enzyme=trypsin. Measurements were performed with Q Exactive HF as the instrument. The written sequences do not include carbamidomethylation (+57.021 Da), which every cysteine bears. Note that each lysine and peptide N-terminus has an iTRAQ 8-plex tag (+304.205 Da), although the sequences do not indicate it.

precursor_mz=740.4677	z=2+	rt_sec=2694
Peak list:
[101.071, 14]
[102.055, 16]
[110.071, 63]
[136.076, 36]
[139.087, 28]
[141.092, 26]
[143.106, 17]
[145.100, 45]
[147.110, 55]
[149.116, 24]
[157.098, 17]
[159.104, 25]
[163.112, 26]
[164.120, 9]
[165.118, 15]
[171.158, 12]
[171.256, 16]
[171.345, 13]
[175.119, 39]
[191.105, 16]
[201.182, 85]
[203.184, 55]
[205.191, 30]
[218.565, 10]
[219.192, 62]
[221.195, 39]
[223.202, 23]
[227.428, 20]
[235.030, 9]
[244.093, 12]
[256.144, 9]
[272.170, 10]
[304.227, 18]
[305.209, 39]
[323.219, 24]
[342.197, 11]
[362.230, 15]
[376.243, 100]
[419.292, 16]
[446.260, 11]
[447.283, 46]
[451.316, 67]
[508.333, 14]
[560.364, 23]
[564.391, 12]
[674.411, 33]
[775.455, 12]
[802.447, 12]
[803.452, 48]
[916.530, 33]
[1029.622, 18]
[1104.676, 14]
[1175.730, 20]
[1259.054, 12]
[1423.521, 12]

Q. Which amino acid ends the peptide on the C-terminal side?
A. Lysine (K)

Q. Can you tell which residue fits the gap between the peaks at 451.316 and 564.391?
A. Difference 113.075, in line with leucine or isoleucine (L/I) (residue mass 113.084).

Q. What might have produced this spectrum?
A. AALNELLK
Confidence: confident
Competing matches: none

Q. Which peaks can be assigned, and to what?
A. 102.055: imm. E; 305.209: intact tag; 376.243: b1; 419.292: a2; 447.283: b2; 451.316: y1; 508.333: y6-H2O++; 560.364: b3; 564.391: y2; 674.411: b4; 775.455: a5; 803.452: b5; 916.530: b6; 1029.622: b7; 1104.676: y7

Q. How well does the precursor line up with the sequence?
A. The expected m/z is 740.4714, making the error -5.0 ppm.

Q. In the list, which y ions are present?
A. y1, y2 and y7.

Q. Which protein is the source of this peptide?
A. Superkiller complex protein 3 (SKIC3, A0A452F9I1), residues 1143 to 1150; the same sequence is also encoded elsewhere (other genes: 1).

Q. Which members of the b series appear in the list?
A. b1, b2, b3, b4, b5, b6 and b7.